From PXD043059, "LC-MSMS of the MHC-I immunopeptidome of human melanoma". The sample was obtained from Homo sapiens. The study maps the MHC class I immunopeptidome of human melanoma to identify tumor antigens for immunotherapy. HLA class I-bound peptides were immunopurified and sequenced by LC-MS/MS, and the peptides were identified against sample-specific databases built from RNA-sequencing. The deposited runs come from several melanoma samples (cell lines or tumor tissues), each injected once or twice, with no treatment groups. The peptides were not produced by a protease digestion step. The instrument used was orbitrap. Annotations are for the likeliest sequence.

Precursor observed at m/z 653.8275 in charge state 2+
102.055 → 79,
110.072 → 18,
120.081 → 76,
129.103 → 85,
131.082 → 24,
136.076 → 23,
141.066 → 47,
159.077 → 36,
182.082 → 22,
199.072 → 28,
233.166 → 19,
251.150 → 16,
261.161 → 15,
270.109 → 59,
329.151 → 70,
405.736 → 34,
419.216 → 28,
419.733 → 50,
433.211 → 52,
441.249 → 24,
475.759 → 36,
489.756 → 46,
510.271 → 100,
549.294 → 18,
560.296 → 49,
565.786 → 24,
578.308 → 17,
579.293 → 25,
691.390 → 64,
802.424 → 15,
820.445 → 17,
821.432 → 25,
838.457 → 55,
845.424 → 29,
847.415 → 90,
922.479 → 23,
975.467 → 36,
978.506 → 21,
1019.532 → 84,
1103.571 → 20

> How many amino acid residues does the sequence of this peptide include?
11 residues.

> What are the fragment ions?
510.271  y8++
847.415  b8-H2O
1019.532  y8
102.055  imm(E)
120.081  imm(F)
329.151  y2
691.390  internal PTNKHL
270.109  b3-H2O
433.211  b8++
141.066  b2-H2O
489.756  b9++
159.077  b2
821.432  y6
579.293  y4
565.786  y9-H2O++
131.082  a2
441.249  internal PTNK
136.076  imm(Y)
922.479  y7
182.082  y1
978.506  b9
233.166  internal LF-CO
110.072  imm(H)
578.308  internal PTNKH
251.150  internal HL
261.161  internal LF

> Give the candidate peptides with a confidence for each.
ASEPTNKHLFY (confidence 0.99)

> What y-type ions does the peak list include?
y1, y2, y4, y6, y7 and y8.

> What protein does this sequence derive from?
Matrilin-2 (MATN2, O00339), residues 806 to 816.

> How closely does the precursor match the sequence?
The m/z should be 653.8250 in theory, so the error is +3.9 ppm.